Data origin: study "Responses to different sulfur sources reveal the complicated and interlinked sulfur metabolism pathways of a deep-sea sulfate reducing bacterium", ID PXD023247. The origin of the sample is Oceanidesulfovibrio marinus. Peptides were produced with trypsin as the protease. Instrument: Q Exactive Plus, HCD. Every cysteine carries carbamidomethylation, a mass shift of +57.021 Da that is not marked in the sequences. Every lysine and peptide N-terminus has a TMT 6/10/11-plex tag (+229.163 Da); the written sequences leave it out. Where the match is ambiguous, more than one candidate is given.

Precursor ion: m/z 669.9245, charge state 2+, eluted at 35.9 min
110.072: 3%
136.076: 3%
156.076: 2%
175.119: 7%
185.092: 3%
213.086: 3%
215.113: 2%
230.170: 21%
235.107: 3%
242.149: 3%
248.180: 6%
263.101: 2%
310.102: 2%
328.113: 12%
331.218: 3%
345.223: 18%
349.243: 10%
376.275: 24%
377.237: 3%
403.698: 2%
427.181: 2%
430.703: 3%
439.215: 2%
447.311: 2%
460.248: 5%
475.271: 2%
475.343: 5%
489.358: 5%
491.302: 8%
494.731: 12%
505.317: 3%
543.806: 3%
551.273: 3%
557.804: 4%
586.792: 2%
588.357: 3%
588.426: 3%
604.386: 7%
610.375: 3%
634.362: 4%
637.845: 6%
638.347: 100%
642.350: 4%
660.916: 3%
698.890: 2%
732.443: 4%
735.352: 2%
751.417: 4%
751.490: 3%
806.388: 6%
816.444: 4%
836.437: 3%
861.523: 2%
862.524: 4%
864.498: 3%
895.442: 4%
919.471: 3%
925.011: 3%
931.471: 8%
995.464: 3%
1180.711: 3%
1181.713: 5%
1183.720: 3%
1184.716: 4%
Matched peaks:
m/z 376.275: y1
m/z 475.343: y2
m/z 588.426: y3
m/z 751.490: y4
m/z 331.218: b1
m/z 475.271: b3
m/z 588.357: b4
m/z 751.417: b5
m/z 864.498: b6
m/z 660.916: precursor-H2O++
m/z 136.076: Imm-Y
m/z 230.170: cleaved tag
Best match: TGSIYIVK, 80%
Measured neutral mass: 1337.834 Da